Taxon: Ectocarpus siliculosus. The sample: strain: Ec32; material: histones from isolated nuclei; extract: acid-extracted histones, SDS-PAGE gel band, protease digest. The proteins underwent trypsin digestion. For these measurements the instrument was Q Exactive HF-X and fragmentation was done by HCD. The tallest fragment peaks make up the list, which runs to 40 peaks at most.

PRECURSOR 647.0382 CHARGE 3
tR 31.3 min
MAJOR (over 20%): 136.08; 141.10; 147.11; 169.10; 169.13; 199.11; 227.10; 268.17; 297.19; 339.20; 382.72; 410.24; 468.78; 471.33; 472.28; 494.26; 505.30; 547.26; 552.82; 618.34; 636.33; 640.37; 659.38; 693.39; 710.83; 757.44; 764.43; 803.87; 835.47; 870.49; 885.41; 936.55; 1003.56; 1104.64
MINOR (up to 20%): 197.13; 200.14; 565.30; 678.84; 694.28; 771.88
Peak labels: y_6 = 640.37; y_11 = 1104.64; y_9 = 936.55; y_16++ = 757.44; b_9 = 835.47; y_9++ = 468.78; int(PE) = 227.10; y_11++ = 552.82; y_14++ = 659.38; int(PVAAA) = 410.24; y_4 = 472.28; b_8 = 764.43; int(PE-CO) = 199.11; int(AP) = 169.10; b_11 = 1003.56; b_3 = 297.19; int(PVAA) = 339.20; b_7 = 693.39; int(PV-CO) = 169.13; int(PEPVA) = 494.26; int(AP-CO) = 141.10; y_1 = 147.11; int(PVA) = 268.17; y_18++ = 870.49; b_8++ = 382.72; int(PV) = 197.13; b_2 = 200.14; int(PEPVAA) = 565.30
Rank 1: KAPEPVAAAPAPAKPAPVEK (prob. 0.99)
Modifications: none; Monoisotopic mass: 1938.0938 Da; Mass error: -0.6 ppm; Share of listed intensity explained: 73%; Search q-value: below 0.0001; Species: Ectocarpus siliculosus; Neutral mass: 1938.093 Da; Order not fixed by the main ion series: K1-A2, P5-V6, P10-A11, P12-K14, P15-A16, P17-E19